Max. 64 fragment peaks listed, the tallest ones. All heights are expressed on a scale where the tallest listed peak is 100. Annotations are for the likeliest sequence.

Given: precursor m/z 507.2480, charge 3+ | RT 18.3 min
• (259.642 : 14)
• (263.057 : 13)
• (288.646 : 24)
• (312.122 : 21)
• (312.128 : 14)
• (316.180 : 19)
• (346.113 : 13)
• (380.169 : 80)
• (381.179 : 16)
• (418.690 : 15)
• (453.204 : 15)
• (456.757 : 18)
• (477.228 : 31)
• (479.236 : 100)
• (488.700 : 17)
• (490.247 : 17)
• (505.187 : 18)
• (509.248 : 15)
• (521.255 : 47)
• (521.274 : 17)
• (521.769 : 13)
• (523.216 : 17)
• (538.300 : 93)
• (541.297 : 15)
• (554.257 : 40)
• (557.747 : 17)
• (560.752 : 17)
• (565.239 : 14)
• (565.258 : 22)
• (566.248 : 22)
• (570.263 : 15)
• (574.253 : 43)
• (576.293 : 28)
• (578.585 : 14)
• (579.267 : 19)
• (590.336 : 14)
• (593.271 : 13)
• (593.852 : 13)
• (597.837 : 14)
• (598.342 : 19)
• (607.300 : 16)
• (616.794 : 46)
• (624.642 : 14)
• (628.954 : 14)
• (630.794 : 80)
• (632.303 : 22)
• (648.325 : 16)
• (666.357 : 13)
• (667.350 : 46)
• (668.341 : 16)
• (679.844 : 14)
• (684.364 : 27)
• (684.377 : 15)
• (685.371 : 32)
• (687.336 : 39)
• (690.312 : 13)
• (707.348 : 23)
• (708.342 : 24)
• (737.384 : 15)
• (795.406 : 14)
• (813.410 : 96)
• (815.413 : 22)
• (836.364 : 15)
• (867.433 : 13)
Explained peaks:
684.364	y6
813.410	y7
521.255	y9++
380.169	b3
479.236	b4
576.293	b5
288.646	b5++
836.364	b7
418.690	b7++
574.253	b10++
630.794	b11++
687.336	b12++
666.357	y6-H2O
667.350	y6-NH3
795.406	y7-H2O
690.312	b6-NH3
453.204	b8-H2O++
565.239	b10-H2O++
312.128	internal-SSH
Likeliest peptide: NQHVPMESSHLLQ 99%
Calculated monoisotopic mass: 1518.7249 Da; Precursor error: -1.8 ppm; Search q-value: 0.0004; Protein match: Arylacetamide deacetylase (Aadac, Q99PG0); Position in protein: 266-278; Protein's organism: Mus musculus

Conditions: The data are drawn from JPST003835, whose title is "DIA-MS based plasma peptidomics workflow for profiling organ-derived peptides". Sample organism: Mus musculus. Recorded for this sample: material: liver; extract: endogenous peptide extract. Proteolytic digestion was not part of the sample preparation. The instrument was timsTOF HT.